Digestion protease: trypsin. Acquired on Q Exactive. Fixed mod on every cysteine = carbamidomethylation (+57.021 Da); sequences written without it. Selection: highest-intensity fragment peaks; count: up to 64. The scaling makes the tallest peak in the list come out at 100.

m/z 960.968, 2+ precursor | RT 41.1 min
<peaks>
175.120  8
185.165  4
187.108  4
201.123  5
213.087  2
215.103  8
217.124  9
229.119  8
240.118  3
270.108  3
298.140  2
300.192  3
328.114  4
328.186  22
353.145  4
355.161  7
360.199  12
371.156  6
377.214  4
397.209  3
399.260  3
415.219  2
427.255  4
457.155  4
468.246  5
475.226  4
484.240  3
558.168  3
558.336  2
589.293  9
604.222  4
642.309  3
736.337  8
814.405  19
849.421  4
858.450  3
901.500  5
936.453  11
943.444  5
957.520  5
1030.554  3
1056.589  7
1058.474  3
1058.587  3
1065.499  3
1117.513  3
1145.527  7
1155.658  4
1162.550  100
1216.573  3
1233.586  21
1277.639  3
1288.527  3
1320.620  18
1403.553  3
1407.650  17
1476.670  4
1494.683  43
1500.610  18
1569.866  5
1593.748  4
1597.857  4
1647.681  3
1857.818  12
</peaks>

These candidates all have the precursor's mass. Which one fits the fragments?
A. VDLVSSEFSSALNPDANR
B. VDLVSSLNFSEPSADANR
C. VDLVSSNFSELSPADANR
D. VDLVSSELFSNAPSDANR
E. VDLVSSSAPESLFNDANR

Final answer: E, VDLVSSSAPESLFNDANR.

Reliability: firm, 99%
Matched peaks: y1 = 175.120; a2 = 187.108; int. SL = 201.123; b2 = 215.103; int. DL = 229.119; int. APE = 298.140; a3 = 300.192; b3 = 328.186; y3 = 360.199; a4 = 399.260; int. DLVS = 415.219; b4 = 427.255; y4 = 475.226; y6 = 736.337; y7 = 849.421; y8 = 936.453; y9 = 1065.499; y10-NH3 = 1145.527; y10 = 1162.550; y11 = 1233.586; y12 = 1320.620; y13 = 1407.650; y14-H2O = 1476.670; y14 = 1494.683; y15 = 1593.748